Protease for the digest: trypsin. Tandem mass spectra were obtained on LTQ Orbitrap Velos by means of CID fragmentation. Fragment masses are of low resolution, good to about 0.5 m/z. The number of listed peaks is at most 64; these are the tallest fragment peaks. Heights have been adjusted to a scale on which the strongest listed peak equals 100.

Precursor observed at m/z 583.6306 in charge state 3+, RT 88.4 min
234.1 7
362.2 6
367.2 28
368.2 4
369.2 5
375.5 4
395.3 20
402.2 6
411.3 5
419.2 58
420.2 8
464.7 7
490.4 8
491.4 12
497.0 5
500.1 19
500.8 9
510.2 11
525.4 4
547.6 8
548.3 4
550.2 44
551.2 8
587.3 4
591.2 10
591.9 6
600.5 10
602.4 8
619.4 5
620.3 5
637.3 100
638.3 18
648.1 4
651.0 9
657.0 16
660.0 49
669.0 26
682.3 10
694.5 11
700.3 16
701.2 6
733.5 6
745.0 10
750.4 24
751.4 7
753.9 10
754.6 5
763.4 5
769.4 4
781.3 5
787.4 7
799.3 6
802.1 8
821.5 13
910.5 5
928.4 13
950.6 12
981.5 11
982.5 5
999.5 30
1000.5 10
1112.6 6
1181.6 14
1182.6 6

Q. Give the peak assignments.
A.
* 234.1 = y2
* 362.2 = y3
* 419.2 = y4
* 550.2 = y5
* 637.3 = y6
* 750.4 = y7
* 821.5 = y8
* 411.3 = y8(2+)
* 950.6 = y9
* 525.4 = y10(2+)
* 669.0 = y13(2+)
* 753.9 = y15(2+)
* 700.3 = b7
* 799.3 = b8
* 928.4 = b9
* 464.7 = b9(2+)
* 999.5 = b10
* 500.1 = b10(2+)
* 1112.6 = b11
* 600.5 = b12(2+)
* 694.5 = b14(2+)
* 802.1 = b16(2+)
* 620.3 = y6-NH3
* 602.4 = y12-H2O(2+)
* 660.0 = y13-H2O(2+)
* 745.0 = y15-H2O(2+)
* 395.3 = b4-H2O
* 510.2 = b5-H2O
* 682.3 = b7-H2O
* 781.3 = b8-H2O
* 910.5 = b9-H2O
* 981.5 = b10-H2O
* 491.4 = b10-H2O(2+)
* 1181.6 = b12-H2O
* 591.2 = b12-H2O(2+)
* 657.0 = b13-H2O(2+)
* 420.2 = y4 isotope
* 551.2 = y5 isotope
* 638.3 = y6 isotope
* 701.2 = b7 isotope
* 751.4 = y7 isotope
* 982.5 = b10-H2O isotope
* 1000.5 = b10 isotope
* 1182.6 = b12-H2O isotope

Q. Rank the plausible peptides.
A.
- ELGIDATVEALSMGQSK (very high, 99%)

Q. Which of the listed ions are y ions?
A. y2, y3, y4, y5, y6, y7, y8, y9, y10, y13 and y15.

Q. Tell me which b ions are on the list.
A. b7, b8, b9, b10, b11, b12, b14 and b16.

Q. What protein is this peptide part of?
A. Pentitol phosphotransferase enzyme II, B component (sgaB, Q600R7, Mesomycoplasma hyopneumoniae), residues 29 to 45.

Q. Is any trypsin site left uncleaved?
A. No.